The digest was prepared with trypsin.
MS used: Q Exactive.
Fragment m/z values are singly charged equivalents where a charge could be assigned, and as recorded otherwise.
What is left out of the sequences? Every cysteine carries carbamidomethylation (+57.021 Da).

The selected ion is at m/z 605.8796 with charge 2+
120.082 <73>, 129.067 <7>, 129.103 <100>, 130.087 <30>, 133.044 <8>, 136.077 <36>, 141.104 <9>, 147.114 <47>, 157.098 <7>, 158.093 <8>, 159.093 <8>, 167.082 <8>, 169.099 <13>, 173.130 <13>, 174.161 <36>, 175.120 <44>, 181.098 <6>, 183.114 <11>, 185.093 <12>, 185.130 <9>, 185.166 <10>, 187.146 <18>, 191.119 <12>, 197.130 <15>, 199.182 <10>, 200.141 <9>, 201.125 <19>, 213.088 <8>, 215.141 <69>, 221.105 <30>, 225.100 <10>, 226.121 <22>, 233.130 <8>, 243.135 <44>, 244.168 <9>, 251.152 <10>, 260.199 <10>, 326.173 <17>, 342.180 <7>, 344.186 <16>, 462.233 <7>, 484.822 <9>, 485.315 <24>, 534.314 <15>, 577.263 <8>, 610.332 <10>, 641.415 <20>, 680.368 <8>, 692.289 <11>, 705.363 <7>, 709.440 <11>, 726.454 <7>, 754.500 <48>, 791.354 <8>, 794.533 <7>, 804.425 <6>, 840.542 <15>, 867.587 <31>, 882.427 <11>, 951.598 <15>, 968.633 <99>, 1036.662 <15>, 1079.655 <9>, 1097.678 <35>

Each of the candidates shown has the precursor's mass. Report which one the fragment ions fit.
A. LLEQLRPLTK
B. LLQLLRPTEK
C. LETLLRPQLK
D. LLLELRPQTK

The answer is LETLLRPQLK, option C.

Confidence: confident, 99%
Matched peaks: {"129.103": "y1-H2O", "968.633": "y8", "215.141": "a2", "754.500": "y6", "147.114": "y1", "243.135": "b2", "1097.678": "y9", "867.587": "y7", "130.087": "y1-NH3", "485.315": "y4", "226.121": "internal PQ", "641.415": "y5", "326.173": "b3-H2O", "344.186": "b3", "951.598": "y8-NH3", "260.199": "y2", "484.822": "y8^2", "1079.655": "y9-H2O", "726.454": "b6"}